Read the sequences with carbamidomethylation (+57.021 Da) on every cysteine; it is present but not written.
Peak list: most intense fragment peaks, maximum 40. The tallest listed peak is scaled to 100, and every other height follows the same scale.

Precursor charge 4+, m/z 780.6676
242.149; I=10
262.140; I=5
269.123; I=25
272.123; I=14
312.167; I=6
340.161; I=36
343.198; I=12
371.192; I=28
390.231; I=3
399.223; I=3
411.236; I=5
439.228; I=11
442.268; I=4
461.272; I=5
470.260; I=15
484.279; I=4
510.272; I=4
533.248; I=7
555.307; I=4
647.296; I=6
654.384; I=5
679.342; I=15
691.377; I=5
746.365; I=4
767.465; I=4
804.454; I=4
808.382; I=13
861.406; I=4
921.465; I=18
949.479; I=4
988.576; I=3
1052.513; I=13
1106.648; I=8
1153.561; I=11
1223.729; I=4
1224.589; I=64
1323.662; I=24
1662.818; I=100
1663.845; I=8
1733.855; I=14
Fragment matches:
242.149: b3
262.140: y2
269.123: int. PGN
272.123: int. AAE
340.161: int. APGN
343.198: a4
371.192: b4
390.231: y3
439.228: int. PGNAV
442.268: a5
461.272: y4
470.260: b5
654.384: b7
679.342: y6
746.365: y14-NH3++
767.465: b8
808.382: y7
921.465: y8
1052.513: y9
1106.648: b12-H2O
1153.561: y10
1223.729: b13
1224.589: y11
1323.662: y12
1662.818: y16
1733.855: y17
Peptide call: VAAEVIALKGATVYAPGNAVATMIESMAKDK (99%)
Chemical formula: C137H231N35O43S2 | Calculated mass: 3118.6406 Da | Error: +0.2 ppm | Taxon: Nitrososphaera viennensis | Measured neutral mass: 3118.641 Da | Residues the ladder does not order: V1-A3, I6-A7, K9-V13, P16-A19, S26-M27, D30-K31

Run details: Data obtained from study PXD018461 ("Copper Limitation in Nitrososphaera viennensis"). The sample derives from Nitrososphaera viennensis EN76. Conditions of this sample: strain: EN76; material: cells; treatment: copper limitation (TETA chelator); time: 13 days; extract: TRIzol protein extract. Digest: trypsin. Acquisition instrument: Q Exactive Plus. Where isotope peaks gave a fragment's charge, it was converted to its singly charged m/z.